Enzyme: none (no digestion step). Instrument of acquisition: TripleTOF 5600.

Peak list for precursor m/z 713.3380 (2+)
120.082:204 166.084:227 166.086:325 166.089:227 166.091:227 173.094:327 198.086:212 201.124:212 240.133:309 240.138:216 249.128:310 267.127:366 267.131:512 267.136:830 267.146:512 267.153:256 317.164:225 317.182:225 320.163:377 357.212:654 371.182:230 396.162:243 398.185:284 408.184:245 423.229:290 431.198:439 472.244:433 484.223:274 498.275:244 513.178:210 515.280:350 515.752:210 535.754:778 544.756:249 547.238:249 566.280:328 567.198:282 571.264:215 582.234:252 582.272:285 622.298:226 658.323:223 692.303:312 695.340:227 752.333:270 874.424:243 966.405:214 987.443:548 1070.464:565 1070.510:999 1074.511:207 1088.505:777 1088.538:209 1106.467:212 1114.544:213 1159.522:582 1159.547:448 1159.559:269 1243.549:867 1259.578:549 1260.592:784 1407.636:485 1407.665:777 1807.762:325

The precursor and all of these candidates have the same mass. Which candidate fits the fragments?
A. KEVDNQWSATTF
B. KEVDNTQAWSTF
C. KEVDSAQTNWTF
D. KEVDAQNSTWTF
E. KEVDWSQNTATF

KEVDWSQNTATF, listed as E. Tally of matched b and y ions: 7 for A, 6 for B, 6 for C, 6 for D and 10 for E.

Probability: 0.99
Identified fragments: y1+ = 166.086; y2+ = 267.136; b3+ = 357.212; b4+ = 472.244; b5+ = 658.323; b8+ = 987.443; b9+ = 1088.505; b9++ = 544.756; b10+ = 1159.547; b11+ = 1260.592; y2-H2O+ = 249.128; y3-H2O+ = 320.163; b2-H2O+ = 240.133; b9-H2O+ = 1070.510; b9-H2O++ = 535.754; b10-H2O++ = 571.264; b11-NH3+ = 1243.549; immonium F = 120.082